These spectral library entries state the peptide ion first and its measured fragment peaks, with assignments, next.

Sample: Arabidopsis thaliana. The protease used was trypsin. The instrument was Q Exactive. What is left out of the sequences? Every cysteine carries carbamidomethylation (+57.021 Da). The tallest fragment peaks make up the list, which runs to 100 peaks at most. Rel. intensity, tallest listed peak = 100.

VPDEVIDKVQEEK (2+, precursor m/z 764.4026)
(120.0820 5)
(129.1030 35) (y_1-18)
(130.0510 13)
(130.0870 13) (y_1-17)
(136.0770 12)
(147.0770 18)
(147.1140 30) (y_1)
(158.0940 4)
(169.1340 18) (a_2)
(171.1140 4)
(175.1200 18)
(185.0930 16) (internal PD-28)
(189.0870 4)
(197.1290 8) (b_2)
(201.1250 5)
(203.1040 4)
(212.1030 4)
(213.0880 33) (internal PD)
(217.0810 6)
(218.1510 6)
(228.1380 5) (internal VQ)
(240.1370 4)
(245.0780 6) (internal DE)
(258.1110 7) (internal QE)
(258.1450 16) (y_2-18)
(276.1570 17) (y_2)
(298.1780 13)
(304.1660 13)
(312.1570 13) (b_3)
(329.1840 13)
(342.1320 37) (internal PDE)
(344.1470 5) (internal DEV)
(347.1940 8)
(387.1920 5) (y_3-18)
(413.2040 17) (a_4)
(441.2010 59) (b_4)
(460.2780 7)
(504.2450 4)
(512.2750 15) (a_5)
(515.2490 7) (y_4-18)
(516.2360 4) (y_4-17)
(533.2620 32) (y_4)
(537.2780 6)
(540.2670 18) (b_5)
(544.3090 5) (y_9^2)
(546.2910 4)
(554.2840 6) (internal PDEVI)
(600.3250 5)
(608.8290 13) (y_10^2)
(632.3250 17) (y_5)
(666.3430 12) (y_11^2)
(706.3600 5) (y_12-17^2)
(714.8690 100) (y_12^2)
(729.3530 4)
(736.3730 4)
(755.4010 6) (prec-18^2)
(760.4250 29) (y_6)
(768.3940 5)
(799.4240 7)
(824.4210 12)
(857.4210 5)
(875.4530 38) (y_7)
(923.4830 6)
(988.5380 58) (y_8)
(1051.5400 17)
(1087.5959 19) (y_9)
(1214.5930 15)
(1216.6429 6) (y_10)
(1331.6880 24) (y_11)
(1332.6700 13)
(1428.7290 6) (y_12)
Confidence: 99%

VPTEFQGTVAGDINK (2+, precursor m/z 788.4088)
(120.0820 34) (immonium F)
(126.0560 18)
(129.1030 79) (y_1-18)
(130.0870 30) (y_1-17)
(136.0770 31)
(138.0560 10)
(138.8930 5)
(147.1140 44) (y_1)
(155.0820 5)
(168.0660 6)
(169.1340 47) (a_2)
(171.0770 5)
(171.1140 22) (internal VA)
(173.1290 9) (internal TV-28)
(175.1190 28)
(181.0980 18) (internal PT-18)
(183.1130 7) (internal TV-18)
(183.1500 7)
(185.0920 6)
(195.0780 5)
(197.1280 33) (b_2)
(199.1090 33) (internal PT)
(199.1810 5)
(201.1250 10) (internal TV)
(204.0880 22)
(213.0890 8) (internal TE-18)
(215.1400 6)
(216.0980 6)
(226.1200 19)
(231.0980 10) (internal TE)
(240.1350 6)
(242.1170 5)
(244.0930 10) (internal AGD)
(244.1310 22) (y_2-17)
(249.1230 6)
(252.1370 5)
(254.1510 9)
(261.1560 63) (y_2)
(280.1670 6) (b_3-18)
(286.1400 8) (internal GDI)
(298.1770 20) (b_3)
(310.1430 35) (internal PTE-18)
(328.1530 47) (internal PTE)
(343.1620 7) (internal DIN)
(369.1760 5)
(371.2330 6)
(374.2440 35) (y_3)
(378.1680 6) (internal TEF)
(399.2250 8) (a_4)
(409.2110 8) (b_4-18)
(427.2220 29) (b_4)
(446.2530 5)
(475.2240 30)
(484.2410 9)
(489.2670 7) (y_4)
(492.2480 8)
(546.2930 50) (y_5)
(574.2860 9) (b_5)
(575.2970 6) (y_11^2)
(591.3140 6)
(596.3140 6)
(603.2810 36) (internal PTEFQ)
(617.3270 64) (y_6)
(702.3470 17) (b_6)
(716.3910 22) (y_7)
(731.3600 9)
(738.8740 53) (y_14^2)
(739.8670 10)
(743.3500 10)
(779.4080 7) (prec-18^2)
(779.8970 8) (prec-17^2)
(792.3740 6)
(817.4420 19) (y_8)
(842.4070 27) (b_8-18)
(860.4160 9) (b_8)
(873.4460 8)
(874.4670 100) (y_9)
(879.4050 25)
(905.4120 7)
(959.4810 7) (b_9)
(967.5150 8)
(978.4630 7)
(985.5010 40) (y_10-17)
(989.4740 10)
(1002.5360 31) (y_10)
(1091.5490 8)
(1102.5699 6)
(1149.5870 62) (y_11)
(1151.5861 8)
(1194.6440 10)
(1202.5660 16) (b_12)
(1278.6331 35) (y_12)
(1365.6500 6)
(1379.6949 36) (y_13)
(1380.6750 28)
(1397.7469 29)
(1398.7280 21)
Confidence: 99%

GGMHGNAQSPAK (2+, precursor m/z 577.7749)
(129.1030 82) (y_1-18)
(129.1140 8)
(130.0870 29) (y_1-17)
(147.1140 59) (y_1)
(169.0980 11) (internal PA)
(175.1200 32)
(195.0900 8) (internal HG)
(204.1360 8)
(218.1520 22) (y_2)
(239.0960 19)
(251.1510 6)
(258.1440 7)
(285.0120 10)
(285.1580 7)
(299.0640 11)
(315.2040 84) (y_3)
(355.0720 57)
(355.1550 49) (a_4)
(383.1520 25) (b_4)
(402.2360 42) (y_4)
(412.1820 6) (a_5)
(440.1740 9) (b_5)
(455.2330 91) (y_9^2)
(508.2300 8)
(549.2300 53)
(554.2200 9) (b_6)
(559.3170 20)
(560.2940 11)
(568.2910 6)
(568.7810 12)
(569.2680 11) (prec-17^2)
(601.3300 10) (y_6)
(625.2590 19) (b_7)
(715.3780 19) (y_7)
(753.3150 11) (b_8)
(769.3700 18)
(772.4000 100) (y_8)
(822.3400 20) (b_9-18)
(823.3240 8) (b_9-17)
(840.3440 31) (b_9)
(909.4560 21) (y_9)
Confidence: 99%

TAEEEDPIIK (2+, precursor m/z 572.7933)
(120.0820 8)
(126.0560 12)
(129.1040 22) (y_1-18)
(129.1130 3)
(130.0870 12) (y_1-17)
(136.0760 3)
(136.8350 2)
(141.0660 2)
(143.1170 2)
(145.0980 100) (a_2)
(147.1130 23) (y_1)
(154.0510 11)
(155.0830 8) (b_2-18)
(157.0980 3)
(158.0940 12)
(167.0820 3)
(171.0780 8)
(173.0930 64) (b_2)
(175.1200 15)
(183.1500 15) (internal PI-28)
(185.0930 4) (internal DP-28)
(186.0880 10)
(189.0880 24)
(195.0770 3)
(201.0870 8) (internal AE)
(201.1240 3)
(211.1450 16) (internal PI)
(213.0880 5) (internal DP)
(213.1600 4)
(217.0830 13)
(228.1360 4)
(229.1180 2)
(231.0990 7) (internal EE-28)
(240.1340 3)
(241.0840 14) (internal EE-18)
(259.0940 9) (internal EE)
(260.1980 27) (y_2)
(268.1320 4)
(285.1580 4)
(286.1510 3)
(302.1370 4) (b_3)
(313.2330 3)
(324.2300 7) (internal PII)
(331.1270 4)
(351.1680 2)
(370.1220 3)
(431.1810 2) (b_4)
(437.2040 3)
(450.2500 4)
(470.3360 74) (y_4)
(470.4120 3)
(485.1580 2)
(488.2870 4)
(516.2580 21)
(579.2880 14)
(582.2090 3)
(584.2620 3)
(585.3650 13) (y_5)
(600.7940 4)
(617.3220 8)
(640.3030 3)
(690.3340 4)
(692.3760 3)
(695.3020 3)
(696.4070 5)
(713.3000 7)
(714.4090 18) (y_6)
(746.3690 9)
(803.4070 3)
(825.4380 3) (y_7-18)
(843.4500 29) (y_7)
(847.4210 16)
(848.4090 3)
(887.4250 9)
(934.4500 39)
(954.4780 11) (y_8-18)
(972.4950 41) (y_8)
(1018.4910 9)
(1031.4950 13)
(1043.5229 3) (y_9)
(1089.5350 12)
Confidence: 99%

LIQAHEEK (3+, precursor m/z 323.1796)
(120.0820 4)
(127.0880 3)
(129.1030 100) (y_1-18)
(130.0870 47) (y_1-17)
(131.1190 17)
(143.1180 15)
(145.0620 3)
(147.1140 61) (y_1)
(154.0980 3)
(155.0820 10)
(155.1190 3)
(157.0980 4)
(158.0940 4)
(171.1140 2)
(173.1300 18)
(175.1200 18)
(182.0930 6)
(187.1450 23)
(193.0970 2)
(197.1300 2)
(199.1820 28) (a_2)
(201.1230 3)
(208.0990 2)
(209.1050 15)
(215.1400 3)
(225.0990 9)
(225.1240 7)
(232.6180 3)
(237.1360 8)
(240.1360 4)
(242.1510 5)
(242.1880 2)
(244.1670 2)
(247.1310 4)
(248.1630 8)
(249.0990 4)
(256.1360 8)
(258.1470 12) (y_2-18)
(260.1410 3)
(260.1980 27)
(261.1290 4)
(267.1110 12)
(268.1650 3)
(271.6340 11) (y_4^2)
(274.1380 3)
(276.1510 14)
(278.6780 2)
(282.1210 3)
(282.6500 8)
(290.1470 3)
(292.1660 9)
(294.1580 12)
(299.1440 3)
(306.1590 2)
(319.1530 10)
(320.1380 18) (internal AHE-18)
(320.1740 3)
(337.1630 4) (internal QAH)
(338.1480 19) (internal AHE)
(361.2480 24)
(362.1770 12) (y_6-18^2)
(362.6710 27) (y_6-17^2)
(365.1600 8)
(378.1430 7)
(387.1900 23) (y_3-18)
(389.7160 2)
(396.1570 4)
(405.2000 8) (y_3)
(410.2070 4)
(414.1610 3)
(414.2720 9)
(418.2090 4)
(420.2020 10)
(421.1890 2)
(428.2260 4)
(432.2860 18)
(438.2130 4)
(446.2370 7)
(448.1940 3)
(449.1830 14)
(457.2550 3)
(464.2280 2)
(466.2080 4) (internal QAHE)
(467.1890 7) (internal AHEE)
(474.2410 4)
(476.2480 8)
(521.2480 13)
(539.2610 7)
(542.2590 19) (y_4)
(577.2400 2)
(578.2300 11)
(592.2820 4)
(595.2600 4)
(596.2380 8)
(613.2970 30) (y_5)
(659.3780 3)
(723.3450 4) (y_6-18)
(724.3330 19) (y_6-17)
(741.3670 13)
(742.3580 2)
Confidence: 99%

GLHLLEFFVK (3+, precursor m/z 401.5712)
(120.0820 100) (immonium F)
(129.1030 29) (y_1-18)
(130.0500 4)
(130.0870 24) (y_1-17)
(143.1180 7) (a_2)
(146.0610 17)
(147.1130 40) (y_1)
(158.0600 4)
(175.1190 22)
(183.1500 7)
(201.1240 8)
(202.0500 6)
(215.1390 4) (internal LE-28)
(219.1500 17)
(223.1570 5) (internal LH-28)
(228.1730 6) (y_2-18)
(243.1330 8) (internal LE)
(246.1830 29) (y_2)
(251.1510 6) (internal LH)
(253.6760 25)
(267.1500 15) (internal FF-28)
(277.1190 6) (internal EF)
(290.1630 15) (b_3-18)
(295.1450 21) (internal FF)
(308.1730 42) (b_3)
(376.2340 19)
(392.1950 4)
(393.2550 30) (y_3)
(408.6230 4)
(418.9960 35)
(419.2040 7)
(421.2560 34) (b_4)
(534.3420 6) (b_5)
(540.3190 20) (y_4)
(651.3460 6) (y_5-18)
(663.3870 4) (b_6)
Confidence: 99%